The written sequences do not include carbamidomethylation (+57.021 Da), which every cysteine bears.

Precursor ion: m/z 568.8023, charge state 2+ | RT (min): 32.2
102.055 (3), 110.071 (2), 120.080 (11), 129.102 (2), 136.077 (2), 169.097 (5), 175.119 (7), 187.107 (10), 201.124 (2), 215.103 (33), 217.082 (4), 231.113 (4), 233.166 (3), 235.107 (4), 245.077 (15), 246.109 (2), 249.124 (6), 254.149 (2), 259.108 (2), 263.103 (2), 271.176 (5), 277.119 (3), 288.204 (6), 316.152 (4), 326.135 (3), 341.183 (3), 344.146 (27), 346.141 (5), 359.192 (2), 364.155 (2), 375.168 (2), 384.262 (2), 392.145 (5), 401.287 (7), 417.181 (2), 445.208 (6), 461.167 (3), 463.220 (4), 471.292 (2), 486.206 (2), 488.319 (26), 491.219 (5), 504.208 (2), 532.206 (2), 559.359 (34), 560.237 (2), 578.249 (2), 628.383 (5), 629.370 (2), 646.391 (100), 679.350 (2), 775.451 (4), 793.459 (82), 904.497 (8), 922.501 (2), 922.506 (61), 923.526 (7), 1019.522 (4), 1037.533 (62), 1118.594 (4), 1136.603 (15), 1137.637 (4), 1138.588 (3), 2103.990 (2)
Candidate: VDEFSASLLR
Assignment confidence: confident, 99%
Next best: none close
Mods: none | Formula: C50H81N13O17 | Calculated mass: 1135.5873 Da | Precursor error: +2.4 ppm | Bonds covered: 9 of 9
Ion assignments:
102.055: imm(E)
120.080: imm(F)
175.119: y1
187.107: a2
201.124: int SL
215.103: b2
217.082: int DE-CO
235.107: int FS
245.077: int DE
246.109: int SAS
249.124: int EF-CO
259.108: int EF-H2O
271.176: y2-NH3
277.119: int EF
288.204: y2
316.152: a3
326.135: b3-H2O
344.146: b3
346.141: int EFS-H2O
359.192: int SASL
364.155: int EFS
384.262: y3-NH3
392.145: int DEF
401.287: y3
463.220: a4
471.292: y4-NH3
488.319: y4
491.219: b4
559.359: y5
560.237: b5-H2O
578.249: b5
628.383: y6-H2O
629.370: y6-NH3
646.391: y6
775.451: y7-H2O
793.459: y7
904.497: y8-H2O
922.501: y8
1019.522: y9-H2O
1037.533: y9
1136.603: precursor

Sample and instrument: The sample under study is from Schistosoma haematobium. Recorded for this sample: strain: Egyptian strain. Proteins were proteolysed with trypsin. The peptides were measured on TripleTOF 5600.